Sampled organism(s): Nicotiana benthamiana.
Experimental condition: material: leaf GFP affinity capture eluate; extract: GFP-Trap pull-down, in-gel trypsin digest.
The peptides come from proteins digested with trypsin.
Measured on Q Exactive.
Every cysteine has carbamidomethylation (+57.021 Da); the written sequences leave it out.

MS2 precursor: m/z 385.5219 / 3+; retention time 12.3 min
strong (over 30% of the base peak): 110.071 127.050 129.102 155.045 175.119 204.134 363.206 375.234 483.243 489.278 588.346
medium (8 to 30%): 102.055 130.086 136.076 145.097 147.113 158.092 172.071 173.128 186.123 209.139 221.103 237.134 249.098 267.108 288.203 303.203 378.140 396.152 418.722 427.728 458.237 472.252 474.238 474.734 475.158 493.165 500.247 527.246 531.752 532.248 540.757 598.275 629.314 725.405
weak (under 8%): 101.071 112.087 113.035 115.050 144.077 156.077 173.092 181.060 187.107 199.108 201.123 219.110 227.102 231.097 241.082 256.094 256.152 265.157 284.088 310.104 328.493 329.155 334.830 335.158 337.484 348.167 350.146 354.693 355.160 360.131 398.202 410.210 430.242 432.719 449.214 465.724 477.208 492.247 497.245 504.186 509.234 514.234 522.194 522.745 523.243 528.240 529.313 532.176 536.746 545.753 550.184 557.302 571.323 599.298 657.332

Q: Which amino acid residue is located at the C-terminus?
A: Arginine, R.

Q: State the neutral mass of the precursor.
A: Mass (neutral) 1153.544 Da, computed as (m/z − 1.00728) × 3.

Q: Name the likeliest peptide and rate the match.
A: GNEEHVNSIR - confident

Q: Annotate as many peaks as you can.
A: y1 (175.119), y2 (288.203), y3 (375.234), y4 (489.278), y5 (588.346), y6 (725.405), y6^2+ (363.206), y7^2+ (427.728), y8^2+ (492.247), b2 (172.071), y1-NH3 (158.092), y4-NH3 (472.252), y5-NH3 (571.323), y6-NH3^2+ (354.693), y7-H2O^2+ (418.722), y8-H2O^2+ (483.243), y9-NH3^2+ (540.757), b2-NH3 (155.045), b3-NH3 (284.088), b5-NH3 (550.184), a2 (144.077), internal SI-CO (173.128), internal SI (201.123), internal HV-CO (209.139), internal HV (237.134), internal EH-H2O (249.098), internal EH (267.108), internal EEH-H2O (378.140), internal EEH (396.152), imm. E (102.055), imm. H (110.071), imm. R-NH3 (112.087)